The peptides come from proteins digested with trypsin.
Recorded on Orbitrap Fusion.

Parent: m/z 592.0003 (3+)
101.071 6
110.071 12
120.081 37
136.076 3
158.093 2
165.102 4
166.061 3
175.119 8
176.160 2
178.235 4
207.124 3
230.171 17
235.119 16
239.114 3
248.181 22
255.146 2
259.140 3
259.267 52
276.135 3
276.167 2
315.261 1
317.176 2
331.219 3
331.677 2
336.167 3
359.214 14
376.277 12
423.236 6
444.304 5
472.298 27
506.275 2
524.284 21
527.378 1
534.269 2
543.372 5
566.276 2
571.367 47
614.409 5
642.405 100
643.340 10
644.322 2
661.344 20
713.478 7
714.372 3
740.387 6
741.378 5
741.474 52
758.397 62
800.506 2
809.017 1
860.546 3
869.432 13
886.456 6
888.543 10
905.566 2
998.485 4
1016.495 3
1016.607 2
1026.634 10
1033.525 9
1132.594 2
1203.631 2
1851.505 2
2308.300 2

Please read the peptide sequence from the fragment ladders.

Precursor (3+) at m/z 592.0003: neutral mass 1772.979 Da.

y series, read from the C-terminus, beginning at water plus a proton (19.018):
y1 175.119: +156.101 = R
y2 276.167: +101.048 = T
y3 423.236: +147.069 = F
y4 524.284: +101.048 = T
y5 661.344: +137.060 = H
y6 758.397: +97.053 = P
y7 886.456: +128.059 = Q
y8 1033.525: +147.069 = F
y9 1132.594: +99.069 = V
y10 1203.631: +71.037 = A
Delta (MH+ - last y): 570.36 = a stretch that the mass alone does not identify

Series: b; read from: N-terminus; start: a proton (1.007):
b1 359.214: +358.207 = E with the terminal +229.16
b2 472.298: +113.084 = L/I
b3 571.367: +99.069 = V
b4 642.405: +71.038 = A
b5 741.474: +99.069 = V
b6 888.543: +147.069 = F
b7 1016.607: +128.064 = Q

Answer: the peptide is (tmt)-EIVAVFQPHTFTR, with calculated mass 1772.978 Da. The steps do not tell L from I, so the letters chosen there are not shown by the ladders.

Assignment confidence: firm, 99%
Ion assignments:
imm(Q) 101.071
imm(H) 110.071
imm(F) 120.081
y1-NH3 158.093
y1 175.119
int(PH-CO) 207.124
tag ion 230.171
int(PH) 235.119
int(HT) 239.114
y2-NH3 259.140
int(FQ) 276.135
y2 276.167
a1 331.219
int(PHT) 336.167
b1 359.214
y3 423.236
a2 444.304
b2 472.298
y4-H2O 506.275
y4 524.284
a3 543.372
b3 571.367
a4 614.409
b4 642.405
y5-NH3 644.322
y5 661.344
a5 713.478
y6-H2O 740.387
b5 741.474
y6 758.397
a6 860.546
y7-NH3 869.432
y7 886.456
b6 888.543
y8-NH3 1016.495
b7 1016.607
y8 1033.525
y9 1132.594
y10 1203.631